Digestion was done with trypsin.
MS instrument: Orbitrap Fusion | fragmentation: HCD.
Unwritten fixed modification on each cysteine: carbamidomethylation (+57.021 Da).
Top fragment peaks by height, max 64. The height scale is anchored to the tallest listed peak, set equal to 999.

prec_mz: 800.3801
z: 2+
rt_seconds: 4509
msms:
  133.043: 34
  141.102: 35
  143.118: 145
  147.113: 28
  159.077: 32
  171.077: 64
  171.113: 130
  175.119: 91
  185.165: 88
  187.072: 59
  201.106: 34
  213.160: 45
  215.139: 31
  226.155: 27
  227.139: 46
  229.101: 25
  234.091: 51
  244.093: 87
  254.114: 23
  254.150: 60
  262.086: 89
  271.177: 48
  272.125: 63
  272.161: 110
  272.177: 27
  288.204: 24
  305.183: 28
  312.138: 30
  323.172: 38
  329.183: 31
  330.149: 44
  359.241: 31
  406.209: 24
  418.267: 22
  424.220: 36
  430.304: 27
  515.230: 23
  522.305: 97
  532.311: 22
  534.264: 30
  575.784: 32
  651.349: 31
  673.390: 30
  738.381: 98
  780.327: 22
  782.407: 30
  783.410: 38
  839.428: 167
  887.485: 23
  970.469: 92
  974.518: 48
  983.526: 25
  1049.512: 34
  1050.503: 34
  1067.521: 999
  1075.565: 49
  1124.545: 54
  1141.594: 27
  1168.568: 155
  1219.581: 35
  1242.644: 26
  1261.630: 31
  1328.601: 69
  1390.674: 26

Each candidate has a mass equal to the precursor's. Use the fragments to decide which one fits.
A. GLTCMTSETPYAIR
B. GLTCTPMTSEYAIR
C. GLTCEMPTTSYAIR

B, peptide GLTCTPMTSEYAIR. The b and y ion matches total 8 for A, 14 for B and 8 for C.

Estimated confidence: 98%
Labelled peaks:
imm. C(cam): 133.04
a2: 143.12
b2: 171.11
y1: 175.12
internal PM-28: 201.11
internal LT: 215.14
internal PM: 229.10
internal TC-28: 234.09
b3-18: 254.15
internal TC: 262.09
y2-17: 271.18
b3: 272.16
y2: 288.20
internal TPM-18: 312.14
internal TPM: 330.15
y3: 359.24
b5-18: 515.23
y4: 522.31
y9^2+: 534.26
y10-18^2+: 575.78
y5: 651.35
y6: 738.38
y7: 839.43
y8: 970.47
y9-18: 1049.51
y9-17: 1050.50
y9: 1067.52
y10: 1168.57
y11: 1328.60
Looks chimeric with: GEGLTGTSISYNLGTK/2 at m/z 799.41, with y1 147.11, b2 187.07, b3 244.09, y3 305.18, y4 418.27, y5 532.31, y7 782.41